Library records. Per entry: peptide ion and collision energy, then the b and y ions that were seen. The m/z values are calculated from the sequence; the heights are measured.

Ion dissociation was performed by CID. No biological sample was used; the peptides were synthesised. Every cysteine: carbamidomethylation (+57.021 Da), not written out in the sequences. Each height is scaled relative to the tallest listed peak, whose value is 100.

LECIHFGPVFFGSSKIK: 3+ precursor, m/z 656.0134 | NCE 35
'243.134' '8' b2
'260.197' '2' y2
'310.192' '2' y6++
'383.727' '14' y7++
'388.292' '3' y3
'400.692' '1' b6++
'403.165' '9' b3
'429.202' '2' b7++
'457.261' '8' y8++
'475.324' '6' y4
'477.729' '4' b8++
'506.795' '3' y9++
'516.249' '5' b4
'527.263' '13' b9++
'555.321' '13' y10++
'562.356' '10' y5
'583.832' '13' y11++
'600.797' '12' b10++
'619.377' '55' y6
'674.331' '4' b11++
'702.842' '5' b12++
'725.896' '44' y13++
'746.358' '2' b13++
'766.446' '38' y7
'782.438' '22' y14++
'789.874' '6' b14++
'800.376' '7' b6
'853.922' '12' b15++
'857.397' '7' b7
'862.453' '100' y15++
'910.464' '16' b16++
'913.514' '23' y8
'926.974' '12' y16++
'1012.583' '2' y9
'1053.519' '17' b9
'1109.635' '2' y10
'1166.657' '3' y11
'1200.587' '9' b10
'1313.725' '1' y12

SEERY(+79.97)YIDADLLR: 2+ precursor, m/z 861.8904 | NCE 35
'288.203' '2' y2
'401.287' '48' y3
'408.235' '1' y7++
'454.663' '1' b6++
'489.766' '8' y8++
'502.226' '5' b4
'511.205' '2' b7++
'516.314' '8' y4
'568.718' '4' b8++
'587.351' '75' y5
'604.237' '5' b9++
'661.750' '5' b10++
'689.332' '19' y10++
'702.378' '14' y6
'718.292' '6' b11++
'745.255' '76' b5
'753.853' '20' y11++
'774.835' '8' b12++
'815.462' '13' y7
'818.374' '15' y12++
'908.319' '4' b6
'978.525' '8' y8
'1021.403' '9' b7
'1136.430' '100' b8
'1207.467' '8' b9
'1221.555' '8' y9
'1322.494' '49' b10
'1435.578' '8' b11
'1548.662' '10' b12

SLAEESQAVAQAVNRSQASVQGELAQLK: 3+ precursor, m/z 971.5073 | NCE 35
'388.255' '9' y3
'401.203' '3' b4
'443.753' '1' y8++
'459.293' '12' y4
'530.246' '5' b5
'536.803' '2' y10++
'572.377' '14' y5
'617.278' '3' b6
'636.351' '3' y12++
'679.867' '2' y13++
'701.419' '7' y6
'745.336' '6' b7
'758.441' '77' y7
'777.897' '17' b15++
'814.939' '56' y15++
'816.373' '24' b8
'821.413' '13' b16++
'864.474' '37' y16++
'885.442' '35' b17++
'886.499' '81' y8
'899.992' '47' y17++
'915.442' '26' b9
'920.961' '71' b18++
'964.021' '2' y18++
'985.568' '20' y9
'986.479' '17' b10
'999.540' '100' y19++
'1014.011' '18' b20++
'1049.074' '55' y20++
'1072.600' '50' y10
'1078.041' '41' b21++
'1084.593' '59' y21++
'1106.551' '15' b22++
'1114.537' '11' b11
'1143.637' '46' y11
'1148.622' '27' y22++
'1171.073' '13' b23++
'1185.575' '14' b12
'1192.138' '50' y23++
'1227.615' '19' b24++
'1256.659' '34' y24++
'1263.133' '39' b25++
'1271.695' '13' y12
'1284.643' '16' b13
'1321.181' '19' y25++
'1327.162' '33' b26++
'1356.699' '24' y26++
'1358.727' '10' y13
'1383.704' '36' b27++
'1398.686' '7' b14
'1554.787' '5' b15
'1641.819' '3' b16
'1769.878' '2' b17
'1840.915' '1' b18

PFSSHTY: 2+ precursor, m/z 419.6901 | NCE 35
'182.081' '21' y1
'245.128' '39' b2
'278.629' '14' b5++
'283.129' '43' y2
'297.630' '2' y5++
'329.153' '91' b6++
'332.160' '5' b3
'371.164' '2' y6++
'507.220' '11' y4
'556.251' '37' b5
'594.252' '100' y5
'657.299' '11' b6
'741.320' '30' y6

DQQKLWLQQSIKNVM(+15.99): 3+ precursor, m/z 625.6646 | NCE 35
'244.093' '8' b2
'265.122' '4' y2
'310.675' '1' y5++
'354.191' '2' y6++
'372.151' '6' b3
'379.165' '6' y3
'400.208' '5' b6++
'418.221' '8' y7++
'456.751' '10' b7++
'482.250' '14' y8++
'500.246' '6' b4
'507.260' '30' y4
'520.780' '16' b8++
'538.792' '19' y9++
'584.809' '38' b9++
'613.330' '10' b5
'620.344' '3' y5
'631.832' '3' y10++
'684.867' '14' b11++
'688.374' '7' y11++
'707.376' '37' y6
'748.915' '6' b12++
'752.421' '16' y12++
'799.410' '28' b6
'805.936' '16' b13++
'816.451' '37' y13++
'835.434' '25' y7
'855.470' '100' b14++
'880.480' '1' y14++
'912.494' '20' b7
'963.493' '4' y8
'1040.552' '8' b8

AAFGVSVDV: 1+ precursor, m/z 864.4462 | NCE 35
'347.171' '5' b4
'419.214' '4' y4
'446.240' '29' b5
'518.282' '4' y5
'533.272' '19' b6
'575.304' '6' y6
'632.340' '46' b7
'722.372' '35' y7
'747.367' '100' b8
'793.409' '4' y8

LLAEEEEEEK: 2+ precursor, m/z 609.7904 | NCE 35
'227.175' '23' b2
'276.155' '3' y2
'298.213' '6' b3
'405.198' '3' y3
'427.255' '5' b4
'461.188' '2' y7++
'496.706' '11' y8++
'534.241' '8' y4
'553.248' '12' y9++
'556.298' '6' b5
'663.283' '10' y5
'685.340' '4' b6
'792.326' '21' y6
'814.383' '4' b7
'921.368' '23' y7
'943.425' '4' b8
'992.405' '100' y8
'1072.468' '4' b9
'1105.490' '4' y9

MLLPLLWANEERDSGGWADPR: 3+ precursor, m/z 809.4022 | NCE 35
'245.132' '2' b2
'272.172' '16' y2
'358.216' '7' b3
'387.199' '2' y3
'423.199' '1' y8++
'455.269' '2' b4
'458.236' '4' y4
'558.763' '3' y10++
'568.353' '4' b5
'623.284' '4' y11++
'644.315' '5' y5
'681.437' '9' b6
'687.805' '7' y12++
'701.337' '5' y6
'733.895' '5' b12++
'744.827' '4' y13++
'758.358' '6' y7
'780.345' '13' y14++
'791.408' '38' b13++
'834.924' '4' b14++
'845.390' '5' y8
'863.435' '4' b15++
'867.516' '5' b7
'873.385' '18' y15++
'891.946' '5' b16++
'929.927' '5' y16++
'938.553' '5' b8
'960.417' '5' y9
'984.985' '13' b17++
'986.469' '8' y17++
'1020.504' '8' b18++
'1034.995' '100' y18++
'1052.596' '3' b9
'1078.017' '33' b19++
'1091.537' '26' y19++
'1116.518' '2' y10
'1126.544' '3' b20++
'1148.079' '3' y20++
'1245.561' '2' y11